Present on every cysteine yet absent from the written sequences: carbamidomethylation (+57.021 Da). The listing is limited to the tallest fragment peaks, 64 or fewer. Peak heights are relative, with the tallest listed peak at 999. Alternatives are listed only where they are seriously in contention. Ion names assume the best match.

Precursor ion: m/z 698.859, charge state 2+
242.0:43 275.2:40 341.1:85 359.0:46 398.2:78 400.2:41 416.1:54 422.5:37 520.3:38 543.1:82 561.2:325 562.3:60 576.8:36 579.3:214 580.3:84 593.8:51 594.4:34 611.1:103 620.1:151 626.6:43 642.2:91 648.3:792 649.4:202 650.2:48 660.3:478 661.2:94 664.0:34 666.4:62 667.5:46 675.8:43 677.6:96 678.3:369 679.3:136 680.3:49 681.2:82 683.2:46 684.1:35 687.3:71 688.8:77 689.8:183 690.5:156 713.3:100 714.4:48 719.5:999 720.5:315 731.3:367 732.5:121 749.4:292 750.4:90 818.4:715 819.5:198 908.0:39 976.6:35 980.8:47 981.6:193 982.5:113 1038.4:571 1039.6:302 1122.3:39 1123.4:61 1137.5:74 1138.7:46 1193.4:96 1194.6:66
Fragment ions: 275.2 [y3] | 648.3 [y6] | 719.5 [y7] | 818.4 [y8] | 981.6 [y9] | 1038.4 [y10] | 620.1 [y12++] | 359.0 [b4] | 416.1 [b5] | 579.3 [b6] | 678.3 [b7] | 749.4 [b8] | 242.0 [b3-H2O] | 341.1 [b4-H2O] | 398.2 [b5-H2O] | 561.2 [b6-H2O] | 660.3 [b7-H2O] | 731.3 [b8-H2O] | 689.8 [parent-H2O++] | 562.3 [b6-H2O M+1] | 580.3 [b6 M+1] | 649.4 [y6 M+1] | 661.2 [b7-H2O M+1] | 679.3 [b7 M+1] | 720.5 [y7 M+1] | 732.5 [b8-H2O M+1] | 750.4 [b8 M+1] | 819.5 [y8 M+1] | 982.5 [y9 M+1] | 1039.6 [y10 M+1]
Leading candidate: SATVGYVAPEFAGK 99%
Mods: none
Formula: C64H97N15O20
Explained intensity: 79%
Bond coverage: 7 of 13
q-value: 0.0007
Stretches of unproven order: S1-A2, T3-V4, P9-F11, A12-K14

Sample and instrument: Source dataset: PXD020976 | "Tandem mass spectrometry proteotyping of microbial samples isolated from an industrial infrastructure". Protease for the digest: trypsin. MS instrument: LTQ Orbitrap. Fragments were measured at unit resolution, so match them within 0.5 m/z.